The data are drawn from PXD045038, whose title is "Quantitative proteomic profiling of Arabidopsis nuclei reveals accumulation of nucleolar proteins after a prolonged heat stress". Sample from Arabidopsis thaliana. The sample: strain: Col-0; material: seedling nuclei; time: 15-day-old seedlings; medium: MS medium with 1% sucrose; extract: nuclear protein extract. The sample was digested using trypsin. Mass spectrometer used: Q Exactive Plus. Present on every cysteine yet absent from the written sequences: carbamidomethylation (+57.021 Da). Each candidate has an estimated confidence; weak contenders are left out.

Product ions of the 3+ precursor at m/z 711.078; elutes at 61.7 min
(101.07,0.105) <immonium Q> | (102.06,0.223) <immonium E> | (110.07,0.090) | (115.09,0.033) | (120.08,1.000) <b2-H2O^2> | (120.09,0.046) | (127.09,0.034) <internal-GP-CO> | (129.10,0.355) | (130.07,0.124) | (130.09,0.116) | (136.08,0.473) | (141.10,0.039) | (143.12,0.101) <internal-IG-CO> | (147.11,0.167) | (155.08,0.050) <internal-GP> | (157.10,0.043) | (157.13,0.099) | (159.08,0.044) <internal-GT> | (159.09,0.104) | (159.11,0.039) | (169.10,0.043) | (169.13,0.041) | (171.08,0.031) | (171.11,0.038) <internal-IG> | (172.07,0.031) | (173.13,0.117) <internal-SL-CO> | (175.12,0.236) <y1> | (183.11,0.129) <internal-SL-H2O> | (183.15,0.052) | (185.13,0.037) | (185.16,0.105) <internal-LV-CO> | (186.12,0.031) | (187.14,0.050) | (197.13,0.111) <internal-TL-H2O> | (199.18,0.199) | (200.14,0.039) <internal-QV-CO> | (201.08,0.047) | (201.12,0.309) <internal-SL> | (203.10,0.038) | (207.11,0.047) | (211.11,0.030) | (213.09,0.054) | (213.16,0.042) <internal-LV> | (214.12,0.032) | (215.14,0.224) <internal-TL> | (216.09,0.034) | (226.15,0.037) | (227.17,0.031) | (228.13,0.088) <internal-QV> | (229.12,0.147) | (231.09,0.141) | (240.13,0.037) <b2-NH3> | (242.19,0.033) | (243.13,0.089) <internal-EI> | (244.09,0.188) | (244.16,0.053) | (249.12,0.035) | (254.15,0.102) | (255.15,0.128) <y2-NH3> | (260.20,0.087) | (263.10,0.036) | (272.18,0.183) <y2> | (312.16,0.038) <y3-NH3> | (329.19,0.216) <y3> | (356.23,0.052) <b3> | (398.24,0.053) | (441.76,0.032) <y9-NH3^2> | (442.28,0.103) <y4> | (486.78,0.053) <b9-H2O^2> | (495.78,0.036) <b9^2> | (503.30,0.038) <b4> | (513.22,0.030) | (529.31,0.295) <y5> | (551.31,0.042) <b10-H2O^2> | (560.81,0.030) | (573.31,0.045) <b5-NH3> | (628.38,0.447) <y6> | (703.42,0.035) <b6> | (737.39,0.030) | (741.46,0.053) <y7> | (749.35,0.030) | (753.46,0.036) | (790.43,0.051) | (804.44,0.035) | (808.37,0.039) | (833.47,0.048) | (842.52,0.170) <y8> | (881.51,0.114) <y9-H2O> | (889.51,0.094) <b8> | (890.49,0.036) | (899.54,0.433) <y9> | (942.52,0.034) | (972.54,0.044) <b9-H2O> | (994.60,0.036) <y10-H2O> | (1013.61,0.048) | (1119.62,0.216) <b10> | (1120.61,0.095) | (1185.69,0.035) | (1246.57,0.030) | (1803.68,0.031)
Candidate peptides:
#1 KQVFSLSVTEIGTLVSLGPR (99%)
Calculated mass: 2130.2049 Da
Cleavages seen: 15 of 19
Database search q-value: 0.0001
Residues the ladder does not order: K1-V3, S5-L6, S7-V8